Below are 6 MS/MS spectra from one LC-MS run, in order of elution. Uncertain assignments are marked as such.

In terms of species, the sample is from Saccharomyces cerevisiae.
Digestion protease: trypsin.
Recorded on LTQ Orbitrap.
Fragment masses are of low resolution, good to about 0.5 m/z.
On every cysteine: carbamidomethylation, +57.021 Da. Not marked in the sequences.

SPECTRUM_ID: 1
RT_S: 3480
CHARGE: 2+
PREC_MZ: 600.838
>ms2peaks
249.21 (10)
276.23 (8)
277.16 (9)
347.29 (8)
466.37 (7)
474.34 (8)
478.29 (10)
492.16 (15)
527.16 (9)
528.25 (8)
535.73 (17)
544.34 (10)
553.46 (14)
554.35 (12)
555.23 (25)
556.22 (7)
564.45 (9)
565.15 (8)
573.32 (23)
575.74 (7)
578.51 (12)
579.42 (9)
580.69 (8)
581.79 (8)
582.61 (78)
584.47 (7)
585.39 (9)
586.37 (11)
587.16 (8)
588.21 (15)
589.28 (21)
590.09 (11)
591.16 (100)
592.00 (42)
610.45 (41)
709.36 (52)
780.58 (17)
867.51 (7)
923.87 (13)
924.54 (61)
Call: IYGSAVGSLATR[Label:13C(6)] (almost certain)
PTMs: a heavy SILAC label on R12 | Share of listed intensity explained: 36% | Bonds covered: 8 of 11 | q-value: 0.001 | Protein match: Heat shock protein 70 homolog LHS1 (LHS1, P36016) | Taxon: Saccharomyces cerevisiae
Peak labels: a_2 = 249.21 | b_2 = 277.16 | y_4 = 466.37 | b_5-H2O = 474.34 | b_5 = 492.16 | y_11(2+) = 544.34 | y_5 = 553.46 | b_6-H2O = 573.32 | y_6 = 610.45 | y_7 = 709.36 | y_8 = 780.58 | y_9 = 867.51 | y_10 = 924.54

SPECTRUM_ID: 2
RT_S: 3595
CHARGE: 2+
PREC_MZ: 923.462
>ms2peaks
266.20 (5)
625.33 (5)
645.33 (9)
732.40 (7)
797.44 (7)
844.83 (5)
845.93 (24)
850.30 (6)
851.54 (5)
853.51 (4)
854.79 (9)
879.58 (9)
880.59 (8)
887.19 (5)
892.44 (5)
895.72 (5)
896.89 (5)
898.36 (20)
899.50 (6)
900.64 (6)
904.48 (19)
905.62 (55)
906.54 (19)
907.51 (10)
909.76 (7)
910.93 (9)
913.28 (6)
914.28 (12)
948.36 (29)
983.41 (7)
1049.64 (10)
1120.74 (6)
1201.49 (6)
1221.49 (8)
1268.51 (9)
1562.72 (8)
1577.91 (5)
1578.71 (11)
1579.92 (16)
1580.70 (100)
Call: HQPMMTATPLSPAMQAK[Label:13C(6)] (highly likely)
PTMs: a heavy SILAC label on K17 | Share of listed intensity explained: 49% | Bonds covered: 6 of 16 | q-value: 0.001 | Protein match: Serine/threonine-protein kinase SCH9 (SCH9, P11792) | Taxon: Saccharomyces cerevisiae
Peak labels: b_2 = 266.20 | b_5 = 625.33 | b_7 = 797.44 | y_16-H2O(2+) = 845.93 | y_16(2+) = 854.79 | b_8 = 898.36 | b_8 13C = 899.50 | parent-H2O(2+) = 914.28 | y_9 = 948.36 | y_10 = 1049.64 | y_11 = 1120.74 | y_12 = 1221.49 | y_15-H2O = 1562.72 | y_15 = 1580.70

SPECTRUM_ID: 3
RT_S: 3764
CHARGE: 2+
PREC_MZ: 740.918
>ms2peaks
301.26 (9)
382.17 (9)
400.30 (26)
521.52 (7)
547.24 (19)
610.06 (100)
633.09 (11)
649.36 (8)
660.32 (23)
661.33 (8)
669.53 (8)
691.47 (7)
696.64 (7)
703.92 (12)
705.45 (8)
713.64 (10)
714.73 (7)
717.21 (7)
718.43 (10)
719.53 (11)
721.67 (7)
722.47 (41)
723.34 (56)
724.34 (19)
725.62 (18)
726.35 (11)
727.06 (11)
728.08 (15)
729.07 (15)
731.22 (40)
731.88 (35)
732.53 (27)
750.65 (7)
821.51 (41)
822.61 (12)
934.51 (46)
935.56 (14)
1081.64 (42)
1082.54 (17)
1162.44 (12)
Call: VYHFIATQTLGPK[Label:13C(6)] (almost certain)
PTMs: a heavy SILAC label on K13 | Share of listed intensity explained: 52% | Bonds covered: 7 of 12 | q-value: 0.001 | Protein match: Translation initiation factor eIF2B subunit epsilon (GCD6, P32501) | Taxon: Saccharomyces cerevisiae
Peak labels: b_3-H2O = 382.17 | b_3 = 400.30 | y_5 = 521.52 | b_4 = 547.24 | y_11(2+) = 610.06 | y_6 = 649.36 | b_5 = 660.32 | b_5 13C = 661.33 | y_12(2+) = 691.47 | parent-H2O(2+) = 731.88 | y_8 = 821.51 | y_8 13C = 822.61 | y_9 = 934.51 | y_9 13C = 935.56 | y_10 = 1081.64 | y_10 13C = 1082.54

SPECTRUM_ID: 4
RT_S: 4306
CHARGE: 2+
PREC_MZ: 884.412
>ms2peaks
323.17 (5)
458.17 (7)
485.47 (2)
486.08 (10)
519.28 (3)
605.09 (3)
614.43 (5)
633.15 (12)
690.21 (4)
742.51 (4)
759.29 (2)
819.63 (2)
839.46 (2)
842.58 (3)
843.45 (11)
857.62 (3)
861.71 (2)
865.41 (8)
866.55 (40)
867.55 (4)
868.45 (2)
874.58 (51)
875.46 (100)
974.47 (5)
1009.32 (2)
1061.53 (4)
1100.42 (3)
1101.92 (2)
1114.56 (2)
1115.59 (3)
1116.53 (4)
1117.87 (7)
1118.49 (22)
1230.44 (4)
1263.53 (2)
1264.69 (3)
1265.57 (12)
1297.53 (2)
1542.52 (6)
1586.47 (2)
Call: QPNYFGSMTQCSTLK[Label:13C(6)] (almost certain)
PTMs: a heavy SILAC label on K15 | Share of listed intensity explained: 54% | Bonds covered: 7 of 14 | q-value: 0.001 | Protein match: Inositol-3-phosphate synthase (INO1, P11986) | Taxon: Saccharomyces cerevisiae
Peak labels: b_3-NH3 = 323.17 | b_4-NH3 = 486.08 | y_5 = 614.43 | b_5-NH3 or y_11(2+) = 633.15 | b_6-NH3 = 690.21 | y_6 = 742.51 | y_7 = 843.45 | parent-H2O(2+) = 875.46 | y_8 = 974.47 | b_9-NH3 = 1009.32 | y_9 = 1061.53 | y_10-H2O = 1100.42 | y_10 = 1118.49 | y_11 = 1265.57 | b_11-NH3 = 1297.53

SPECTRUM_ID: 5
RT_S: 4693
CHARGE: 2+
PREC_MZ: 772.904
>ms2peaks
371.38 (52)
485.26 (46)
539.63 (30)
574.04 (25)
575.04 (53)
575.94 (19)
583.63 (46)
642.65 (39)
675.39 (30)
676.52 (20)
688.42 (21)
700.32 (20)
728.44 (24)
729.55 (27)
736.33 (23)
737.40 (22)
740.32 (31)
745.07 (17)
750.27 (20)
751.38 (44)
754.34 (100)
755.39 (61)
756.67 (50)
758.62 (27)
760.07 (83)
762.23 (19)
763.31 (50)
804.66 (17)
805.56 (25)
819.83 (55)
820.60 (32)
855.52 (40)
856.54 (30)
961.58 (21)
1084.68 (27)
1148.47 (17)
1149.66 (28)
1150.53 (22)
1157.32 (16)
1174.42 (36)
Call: no reliable match

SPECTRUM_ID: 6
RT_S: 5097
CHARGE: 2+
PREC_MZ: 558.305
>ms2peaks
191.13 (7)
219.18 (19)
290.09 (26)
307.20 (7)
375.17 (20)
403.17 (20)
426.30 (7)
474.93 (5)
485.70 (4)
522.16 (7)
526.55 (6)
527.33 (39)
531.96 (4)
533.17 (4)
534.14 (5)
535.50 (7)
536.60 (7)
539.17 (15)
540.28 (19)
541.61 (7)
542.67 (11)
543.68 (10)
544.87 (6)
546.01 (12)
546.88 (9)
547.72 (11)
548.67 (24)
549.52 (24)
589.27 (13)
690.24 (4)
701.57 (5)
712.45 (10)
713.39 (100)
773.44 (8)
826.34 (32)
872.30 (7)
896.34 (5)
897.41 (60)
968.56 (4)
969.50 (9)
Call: FAAIWTLCK[Label:13C(6)] (almost certain)
PTMs: a heavy SILAC label on K9 | Share of listed intensity explained: 59% | Bonds covered: 6 of 8 | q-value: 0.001 | Protein match: DNA-directed RNA polymerase II subunit RPB1 (RPO21, P04050) | Taxon: Saccharomyces cerevisiae
Peak labels: a_2 = 191.13 | b_2 = 219.18 | b_3 = 290.09 | a_4 = 375.17 | b_4 = 403.17 | y_3 = 426.30 | y_4 = 527.33 | b_5 = 589.27 | b_6 = 690.24 | y_5 = 713.39 | y_6 = 826.34 | y_7 = 897.41 | y_8 = 968.56